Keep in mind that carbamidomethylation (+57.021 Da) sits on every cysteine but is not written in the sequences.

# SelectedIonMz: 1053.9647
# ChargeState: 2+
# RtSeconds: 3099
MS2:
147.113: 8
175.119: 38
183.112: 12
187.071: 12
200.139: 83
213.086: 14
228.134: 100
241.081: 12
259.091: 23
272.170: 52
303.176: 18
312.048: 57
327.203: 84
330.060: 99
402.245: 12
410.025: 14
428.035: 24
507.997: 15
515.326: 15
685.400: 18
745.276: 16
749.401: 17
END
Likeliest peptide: NIVLCCAAGM[Oxidation]S[Phospho]TSMLVQR (35%); or NIVLCCAAGMS[Phospho]TSM[Oxidation]LVQR (30%); or NIVLCCAAGMST[Phospho]SM[Oxidation]LVQR (20%)
Observed mass: 2105.915 Da
Fragment ions for the first candidate: 175.119: y1; 303.176: y2; 402.245: y3; 515.326: y4; 228.134: b2; 327.203: b3; 200.139: a2

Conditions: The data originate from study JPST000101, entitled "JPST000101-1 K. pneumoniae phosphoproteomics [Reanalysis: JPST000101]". Sample organism: Klebsiella pneumoniae. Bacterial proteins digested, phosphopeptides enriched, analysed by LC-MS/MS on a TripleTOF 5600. Digestion protease: trypsin. Data acquired on TripleTOF 5600.